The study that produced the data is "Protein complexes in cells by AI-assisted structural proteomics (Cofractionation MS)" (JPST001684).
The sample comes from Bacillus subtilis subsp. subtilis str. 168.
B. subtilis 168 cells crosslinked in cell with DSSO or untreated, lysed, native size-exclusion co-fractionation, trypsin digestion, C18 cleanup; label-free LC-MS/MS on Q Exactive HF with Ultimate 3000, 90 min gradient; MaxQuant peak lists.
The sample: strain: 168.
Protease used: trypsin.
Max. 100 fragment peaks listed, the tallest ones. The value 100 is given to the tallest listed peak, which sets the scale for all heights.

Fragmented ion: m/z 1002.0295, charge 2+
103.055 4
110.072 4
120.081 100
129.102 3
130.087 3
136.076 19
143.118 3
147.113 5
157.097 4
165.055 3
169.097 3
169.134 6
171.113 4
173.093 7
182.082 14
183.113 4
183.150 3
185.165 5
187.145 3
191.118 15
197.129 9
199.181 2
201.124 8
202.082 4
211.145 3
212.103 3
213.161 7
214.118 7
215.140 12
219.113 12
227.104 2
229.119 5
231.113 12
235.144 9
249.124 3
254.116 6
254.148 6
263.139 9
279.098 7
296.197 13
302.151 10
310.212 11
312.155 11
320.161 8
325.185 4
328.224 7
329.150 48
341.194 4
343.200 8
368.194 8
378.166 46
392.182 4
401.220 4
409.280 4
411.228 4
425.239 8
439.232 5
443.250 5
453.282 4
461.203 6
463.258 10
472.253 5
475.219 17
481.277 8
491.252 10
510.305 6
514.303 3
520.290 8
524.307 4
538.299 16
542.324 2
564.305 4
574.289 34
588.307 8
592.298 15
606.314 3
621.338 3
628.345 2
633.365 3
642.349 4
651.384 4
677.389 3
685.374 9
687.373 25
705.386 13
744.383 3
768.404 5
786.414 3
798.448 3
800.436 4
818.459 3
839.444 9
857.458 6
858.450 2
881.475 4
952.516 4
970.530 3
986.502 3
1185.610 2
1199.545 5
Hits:
#1 VYDITIIGGGPVGLFTAFY: highly likely, 90%
PTMs: none
Molecular formula: C98H143N19O26
Precursor mass error: -0.4 ppm
Backbone bonds with an ion: 8 of 18
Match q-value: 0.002
From protein: Ferredoxin--NADP reductase 2 (yumC, O05268)
Residues: 7-25
Organism: Bacillus subtilis
Precursor neutral mass: 2002.044 Da
Order not shown by the fragments: V1-Y2, G8-A17
Peak labels:
m/z 120.081: imm F
m/z 129.102: int(VG-CO)
m/z 136.076: imm Y
m/z 143.118: int(IG-CO)
m/z 157.097: int(VG)
m/z 169.134: int(PV-CO)
m/z 171.113: int(IG)
m/z 173.093: int(TA)
m/z 182.082: y1
m/z 187.145: int(IT-CO)
m/z 191.118: int(AF-CO)
m/z 197.129: int(PV)
m/z 201.124: int(DI-CO)
m/z 212.103: int(GGP)
m/z 215.140: int(IT)
m/z 219.113: int(AF)
m/z 229.119: int(DI)
m/z 231.113: int(FT-H2O)
m/z 235.144: a2
m/z 249.124: int(FT)
m/z 254.148: int(GPV)
m/z 263.139: b2
m/z 279.098: int(YD)
m/z 302.151: int(FTA-H2O)
m/z 310.212: int(ITI-H2O)
m/z 320.161: int(FTA)
m/z 328.224: int(ITI)
m/z 329.150: y2
m/z 378.166: b3
m/z 392.182: int(YDI)
m/z 443.250: int(DITI)
m/z 463.258: a4
m/z 491.252: b4
m/z 514.303: int(PVGLF)
m/z 564.305: a5
m/z 574.289: b5-H2O
m/z 592.298: b5
m/z 677.389: a6
m/z 687.373: b6-H2O
m/z 705.386: b6
m/z 818.459: b7
m/z 1185.610: y12